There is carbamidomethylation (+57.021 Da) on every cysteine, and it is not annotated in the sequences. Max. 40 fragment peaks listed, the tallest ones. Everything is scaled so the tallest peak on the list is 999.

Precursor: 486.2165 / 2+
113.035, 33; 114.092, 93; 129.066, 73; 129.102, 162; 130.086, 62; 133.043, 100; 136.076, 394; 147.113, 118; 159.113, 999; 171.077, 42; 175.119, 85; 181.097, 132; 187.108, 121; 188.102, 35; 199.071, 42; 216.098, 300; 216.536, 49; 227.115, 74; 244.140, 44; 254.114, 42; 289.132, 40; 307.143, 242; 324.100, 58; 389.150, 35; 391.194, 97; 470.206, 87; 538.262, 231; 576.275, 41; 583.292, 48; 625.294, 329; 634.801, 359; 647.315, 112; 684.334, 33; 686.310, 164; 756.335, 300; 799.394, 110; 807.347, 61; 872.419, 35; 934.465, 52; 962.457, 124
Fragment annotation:
| m/z | ion |
|---|---|
| 175.119 | y1 |
| 391.194 | y3 |
| 538.262 | y4 |
| 625.294 | y5 |
| 756.335 | y6 |
| 216.098 | b2 |
| 199.071 | b2-NH3 |
| 188.102 | a2 |
Possible identities:
1. TNMSFSER, probability 99%
Modifications: none; Formula: C39H62N12O15S; Monoisotopic mass: 970.4178 Da; Error: +0.6 ppm; Cleavages seen: 5 of 7; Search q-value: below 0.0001; From protein: Synaptopodin-2 (Synpo2, E9Q1U2); Precursor neutral mass: 970.418 Da

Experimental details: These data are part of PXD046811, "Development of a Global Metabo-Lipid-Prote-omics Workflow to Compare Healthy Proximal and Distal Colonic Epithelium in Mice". In terms of species, the sample is from Mus musculus. Sample details: genotype: wild type; health: healthy. Cleaved with trypsin. Run on Q Exactive HF-X, fragmented with HCD.